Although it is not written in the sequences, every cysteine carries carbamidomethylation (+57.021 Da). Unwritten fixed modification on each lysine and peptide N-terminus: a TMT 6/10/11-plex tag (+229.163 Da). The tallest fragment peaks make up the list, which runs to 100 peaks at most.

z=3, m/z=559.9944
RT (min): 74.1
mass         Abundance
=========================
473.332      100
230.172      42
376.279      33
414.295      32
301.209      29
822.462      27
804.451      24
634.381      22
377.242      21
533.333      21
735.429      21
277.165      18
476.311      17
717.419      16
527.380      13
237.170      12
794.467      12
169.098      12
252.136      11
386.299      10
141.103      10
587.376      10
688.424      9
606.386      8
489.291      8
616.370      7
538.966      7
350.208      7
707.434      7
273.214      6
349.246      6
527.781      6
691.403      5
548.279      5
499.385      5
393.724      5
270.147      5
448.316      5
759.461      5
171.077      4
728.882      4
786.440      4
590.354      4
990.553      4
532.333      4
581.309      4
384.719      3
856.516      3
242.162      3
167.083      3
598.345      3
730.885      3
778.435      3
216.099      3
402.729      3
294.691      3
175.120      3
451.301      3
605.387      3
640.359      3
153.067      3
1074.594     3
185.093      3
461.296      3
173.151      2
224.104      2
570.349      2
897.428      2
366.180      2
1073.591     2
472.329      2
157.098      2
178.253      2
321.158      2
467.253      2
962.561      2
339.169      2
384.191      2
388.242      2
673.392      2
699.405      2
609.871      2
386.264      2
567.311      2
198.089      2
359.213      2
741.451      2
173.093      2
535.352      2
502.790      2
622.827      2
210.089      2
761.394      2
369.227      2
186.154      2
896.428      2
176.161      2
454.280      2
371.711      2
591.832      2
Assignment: FVGTTSPATNPK
Probability: 99%
Monoisotopic mass: 1676.9503 Da; Precursor mass error: +6.6 ppm; Intensity explained: 65%; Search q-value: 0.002; From protein: Prepilin-type N-terminal cleavage/methylation domain-containing protein (Dhaf_3556, B8FQB3); Residues: 81-92; Taxon: Desulfitobacterium hafniense; Neutral mass: 1676.961 Da; Order not shown by the fragments: none
Peak assignments: y1 (376.279); y2 (473.332); y2++ (237.170); y3 (587.376); y4 (688.424); y5 (759.461); y6 (856.516); b1 (377.242); b2 (476.311); b3 (533.333); b4 (634.381); b5 (735.429); b6 (822.462); b8 (990.553); y3-NH3 (570.349); y5-H2O (741.451); b4-H2O (616.370); b5-H2O (717.419); b6-H2O (804.451); b9-H2O (1073.591); a1 (349.246); a2 (448.316); a4 (606.386); a5 (707.434); a6 (794.467); a8 (962.561); int(PA-CO) (141.103); int(VG) (157.098); int(SP-H2O) (167.083); int(PA) (169.098); int(AT) (173.093); int(SP) (185.093); int(TN-H2O) (198.089); int(TN) (216.099); int(PAT-H2O) (252.136); int(PAT) (270.147); int(PATN) (384.191); intact tag (230.172); b9-H2O M+1 (1074.594)

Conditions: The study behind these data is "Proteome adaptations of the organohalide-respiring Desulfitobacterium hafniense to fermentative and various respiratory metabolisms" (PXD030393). Organism of origin: Desulfitobacterium hafniense DCB-2. Conditions of this sample: strain: DCB-2; material: cells; extract: OFF-Gel peptide fraction; fraction: 12. The sample was digested using trypsin. Precursors were fragmented using HCD; instrument: Orbitrap Fusion Lumos.